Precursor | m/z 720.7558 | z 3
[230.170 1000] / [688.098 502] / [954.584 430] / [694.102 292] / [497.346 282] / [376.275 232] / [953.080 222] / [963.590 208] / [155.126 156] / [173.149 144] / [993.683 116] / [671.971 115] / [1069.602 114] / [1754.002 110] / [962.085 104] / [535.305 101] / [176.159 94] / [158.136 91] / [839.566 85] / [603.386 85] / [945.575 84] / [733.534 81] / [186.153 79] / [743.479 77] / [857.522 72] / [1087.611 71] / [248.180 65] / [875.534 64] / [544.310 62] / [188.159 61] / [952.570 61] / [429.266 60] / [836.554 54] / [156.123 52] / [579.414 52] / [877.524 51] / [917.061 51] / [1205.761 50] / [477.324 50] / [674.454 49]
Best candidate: (tmt)-SK(tmt)S(ph)NPDFLK(tmt)K(tmt) - 85%; (tmt)-S(ph)K(tmt)SNPDFLK(tmt)K(tmt) - 15%
Elemental formula: C84[13C]16H167N18[15N]4O27P
Calculated monoisotopic mass: 2159.2527 Da
Bond coverage: 5 of 9
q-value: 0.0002
From protein: Myosin phosphatase Rho-interacting protein (MPRIP, Q6WCQ1)
Residues: 991-1000
Species: Homo sapiens
Measured neutral mass: 2159.246 Da
Peaks accounted for (first sequence): {"230.170": "cleaved tag", "688.098": "prec-H3PO4+++", "954.584": "b(5)-H3PO4", "497.346": "y(4)++", "376.275": "y(1)", "993.683": "y(4)", "1069.602": "b(6)-H3PO4", "535.305": "b(6)-H3PO4++", "603.386": "y(6)++", "733.534": "y(2)", "743.479": "b(3)-H3PO4", "857.522": "b(4)-H3PO4", "429.266": "b(4)-H3PO4++", "1205.761": "y(6)", "674.454": "b(2)"}

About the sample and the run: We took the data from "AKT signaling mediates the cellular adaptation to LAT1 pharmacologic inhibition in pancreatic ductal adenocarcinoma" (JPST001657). The sample comes from Homo sapiens. The peptides come from proteins digested with trypsin. Spectrometer: Q Exactive.